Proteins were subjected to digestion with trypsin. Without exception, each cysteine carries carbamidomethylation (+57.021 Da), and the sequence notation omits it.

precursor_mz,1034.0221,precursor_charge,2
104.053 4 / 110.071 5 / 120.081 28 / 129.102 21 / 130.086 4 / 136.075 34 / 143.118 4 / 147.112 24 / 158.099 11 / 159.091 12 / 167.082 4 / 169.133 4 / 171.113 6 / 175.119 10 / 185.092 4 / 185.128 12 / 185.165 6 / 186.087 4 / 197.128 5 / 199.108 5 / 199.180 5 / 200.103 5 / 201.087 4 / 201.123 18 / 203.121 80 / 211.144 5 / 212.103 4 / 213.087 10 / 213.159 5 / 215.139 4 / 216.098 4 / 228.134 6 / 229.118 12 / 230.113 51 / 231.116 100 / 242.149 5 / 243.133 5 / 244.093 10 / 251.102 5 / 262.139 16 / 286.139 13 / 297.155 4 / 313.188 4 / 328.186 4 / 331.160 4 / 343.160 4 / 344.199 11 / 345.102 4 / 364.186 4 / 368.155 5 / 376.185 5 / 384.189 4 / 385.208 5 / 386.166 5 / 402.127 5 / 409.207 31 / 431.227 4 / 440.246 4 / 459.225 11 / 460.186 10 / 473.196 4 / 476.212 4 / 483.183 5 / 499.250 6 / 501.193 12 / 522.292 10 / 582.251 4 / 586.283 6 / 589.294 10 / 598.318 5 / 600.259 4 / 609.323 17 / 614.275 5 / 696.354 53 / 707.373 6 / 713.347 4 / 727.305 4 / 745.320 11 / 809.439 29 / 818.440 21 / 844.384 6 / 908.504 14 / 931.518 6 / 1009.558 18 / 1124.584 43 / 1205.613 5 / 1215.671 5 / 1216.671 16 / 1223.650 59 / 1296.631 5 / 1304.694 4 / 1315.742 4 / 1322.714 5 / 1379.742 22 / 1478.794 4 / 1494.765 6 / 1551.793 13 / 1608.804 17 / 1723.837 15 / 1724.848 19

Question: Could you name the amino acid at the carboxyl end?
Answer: Lysine, symbol K.

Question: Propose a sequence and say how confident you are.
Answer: {"MVIDGGN(+0.98)GVVDTVISSIFDK": "firm, 99%"}

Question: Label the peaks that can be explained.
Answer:
  147.112 y1 +K
  262.139 y2 +D
  409.207 y3 +F
  522.292 y4 +I
  609.323 y5 +S
  696.354 y6 +S
  809.439 y7 +I
  908.504 y8 +V
  1009.558 y9 +T
  1124.584 y10 +D
  1223.650 y11 +V
  1322.714 y12 +V
  1379.742 y13 +G
  1494.765 y14 +N(+0.98)
  1551.793 y15 +G
  1608.804 y16 +G
  1723.837 y17 +D
  231.116 b2 +MV
  344.199 b3 +I
  459.225 b4 +D
  745.320 b8
  844.384 b9 +V
  129.102 y1-H2O
  130.086 y1-NH3
  727.305 b8-H2O
  203.121 a2
  185.165 int(VI-CO)
  201.123 int(TV)
  213.159 int(VI)
  229.118 int(ID)
  286.139 int(IDG)
  328.186 int(VID)
  343.160 int(IDGG)
  345.102 int(DGGN(+0.98))
  376.185 int(IFD)
  385.208 int(VIDG)
  104.053 imm. M
  120.081 imm. F
  1724.848 y17 isotope

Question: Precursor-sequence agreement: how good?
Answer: The computed m/z is 1034.0194; the error is therefore +2.6 ppm.

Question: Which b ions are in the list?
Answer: b2, b3, b4, b8 and b9.